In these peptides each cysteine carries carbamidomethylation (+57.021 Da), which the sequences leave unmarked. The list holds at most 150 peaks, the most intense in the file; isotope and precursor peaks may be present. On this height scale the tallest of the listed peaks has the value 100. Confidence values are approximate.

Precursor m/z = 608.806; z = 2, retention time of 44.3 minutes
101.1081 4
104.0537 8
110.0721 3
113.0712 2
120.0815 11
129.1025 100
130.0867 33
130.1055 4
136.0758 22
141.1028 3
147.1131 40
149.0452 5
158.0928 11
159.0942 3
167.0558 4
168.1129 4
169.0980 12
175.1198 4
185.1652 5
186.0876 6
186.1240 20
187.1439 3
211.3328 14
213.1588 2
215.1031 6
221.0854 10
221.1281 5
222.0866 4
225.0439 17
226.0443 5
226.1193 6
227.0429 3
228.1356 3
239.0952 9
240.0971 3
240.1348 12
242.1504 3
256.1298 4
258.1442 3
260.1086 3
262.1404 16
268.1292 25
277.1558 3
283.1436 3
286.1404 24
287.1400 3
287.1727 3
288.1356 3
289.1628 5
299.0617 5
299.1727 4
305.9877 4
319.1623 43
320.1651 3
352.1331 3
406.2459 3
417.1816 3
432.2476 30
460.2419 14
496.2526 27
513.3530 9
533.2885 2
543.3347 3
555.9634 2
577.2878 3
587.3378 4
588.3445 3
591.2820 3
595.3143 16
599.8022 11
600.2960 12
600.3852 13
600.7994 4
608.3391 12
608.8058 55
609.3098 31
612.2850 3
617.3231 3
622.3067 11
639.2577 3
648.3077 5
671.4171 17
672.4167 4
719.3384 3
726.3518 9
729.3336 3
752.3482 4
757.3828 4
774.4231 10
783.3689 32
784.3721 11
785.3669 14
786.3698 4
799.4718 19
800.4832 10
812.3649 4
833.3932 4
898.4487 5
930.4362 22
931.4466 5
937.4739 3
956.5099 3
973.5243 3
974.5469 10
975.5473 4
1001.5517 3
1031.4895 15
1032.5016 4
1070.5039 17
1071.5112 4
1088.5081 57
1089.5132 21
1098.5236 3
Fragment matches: 147.1131 (y1), 262.1404 (y2), 319.1623 (y3), 432.2476 (y4), 595.3143 (y5), 726.3518 (y6), 783.3689 (y7), 930.4362 (y8), 1031.4895 (y9), 1088.5081 (y10), 186.1240 (b2), 287.1727 (b3), 622.3067 (b6), 785.3669 (b7), 898.4487 (b8), 1070.5039 (b10), 129.1025 (y1-H2O), 130.0867 (y1-NH3), 168.1129 (b2-H2O), 169.0980 (b2-NH3), 937.4739 (b9-H2O), 101.1081 (a1), 599.8022 (prec-H2O++), 600.2960 (prec-NH3++), 608.8058 (prec++), 277.1558 (internal YL), 286.1404 (internal LGD), 352.1331 (internal GMY), 104.0537 (imm(M)), 120.0815 (imm(F)), 136.0758 (imm(Y)), 130.1055 (y1-H2O 13C), 320.1651 (y3 13C), 600.7994 (prec-NH3++ 13C), 609.3098 (prec++ 13C), 784.3721 (y7 13C), 786.3698 (b7 13C), 931.4466 (y8 13C), 1032.5016 (y9 13C), 1071.5112 (b10 13C), 1089.5132 (y10 13C)
Top candidate: KGTFGMYLGDK
Probability correct: 0.99
Other possibilities: none
Modified residues: none
Elemental formula: C55H85N13O16S
Theoretical neutral mass: 1215.5958 Da
Share of listed intensity explained: 63%
Protein: SpoOJ/ParA/ParB/repB family protein (CD630_09960, Q18AJ7)
Residues the ladder does not order: none

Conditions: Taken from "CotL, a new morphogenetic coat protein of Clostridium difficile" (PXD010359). Derived from Clostridioides difficile 630. Conditions of this sample: strain: 630; material: spores; extract: total spore proteins, urea 8 M. Cleavage enzyme: trypsin. The instrument in this experiment was Q Exactive HF; ions were fragmented by HCD.